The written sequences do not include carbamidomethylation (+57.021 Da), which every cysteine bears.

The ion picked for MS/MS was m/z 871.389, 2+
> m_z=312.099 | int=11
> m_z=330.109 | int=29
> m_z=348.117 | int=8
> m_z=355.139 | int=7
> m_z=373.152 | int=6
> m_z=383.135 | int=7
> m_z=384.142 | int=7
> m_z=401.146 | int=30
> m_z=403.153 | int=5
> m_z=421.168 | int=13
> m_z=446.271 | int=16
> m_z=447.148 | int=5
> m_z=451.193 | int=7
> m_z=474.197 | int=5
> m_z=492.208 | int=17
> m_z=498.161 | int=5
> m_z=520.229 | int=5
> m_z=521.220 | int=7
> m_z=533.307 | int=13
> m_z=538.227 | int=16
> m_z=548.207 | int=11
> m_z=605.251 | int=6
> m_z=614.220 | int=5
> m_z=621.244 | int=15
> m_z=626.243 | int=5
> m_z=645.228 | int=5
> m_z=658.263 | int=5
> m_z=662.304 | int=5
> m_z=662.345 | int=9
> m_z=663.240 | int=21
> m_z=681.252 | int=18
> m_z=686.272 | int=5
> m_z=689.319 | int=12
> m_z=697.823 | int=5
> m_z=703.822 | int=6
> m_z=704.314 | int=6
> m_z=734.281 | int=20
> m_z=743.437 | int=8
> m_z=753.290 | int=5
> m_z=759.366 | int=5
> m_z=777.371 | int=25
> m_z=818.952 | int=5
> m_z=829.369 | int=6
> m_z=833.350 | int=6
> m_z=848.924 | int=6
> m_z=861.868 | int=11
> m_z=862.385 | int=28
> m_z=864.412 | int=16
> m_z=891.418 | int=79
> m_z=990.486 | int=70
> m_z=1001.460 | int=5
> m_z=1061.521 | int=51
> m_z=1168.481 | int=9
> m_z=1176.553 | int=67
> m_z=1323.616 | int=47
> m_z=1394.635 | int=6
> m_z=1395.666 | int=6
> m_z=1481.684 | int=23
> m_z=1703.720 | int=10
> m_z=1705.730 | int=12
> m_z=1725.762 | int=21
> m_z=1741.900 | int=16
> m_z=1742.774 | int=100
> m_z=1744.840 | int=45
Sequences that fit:
  EMSAFDAVNDESWLK, probability 0.99
Mods: none | Share of listed intensity explained: 58% | Order not fixed by the main ion series: E1-M2, W13-K15
Matched peaks:
  330.109 b3-H2O
  348.117 b3
  401.146 b4-H2O
  421.168 internal-SAFD
  446.271 y3
  533.307 y4
  548.207 b5-H2O
  662.304 y11(2+)
  662.345 y5
  663.240 b6-H2O
  681.252 b6
  689.319 y12-NH3(2+)
  697.823 y12(2+)
  734.281 b7-H2O
  759.366 y6-H2O
  777.371 y6
  833.350 b8-H2O
  862.385 precursor-H2O(2+)
  891.418 y7
  990.486 y8
  1061.521 y9
  1176.553 y10
  1323.616 y11
  1394.635 y12
  1481.684 y13

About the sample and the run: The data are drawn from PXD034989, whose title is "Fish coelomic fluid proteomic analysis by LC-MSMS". Proteolysis: trypsin. Note that the instrument was timsTOF Pro.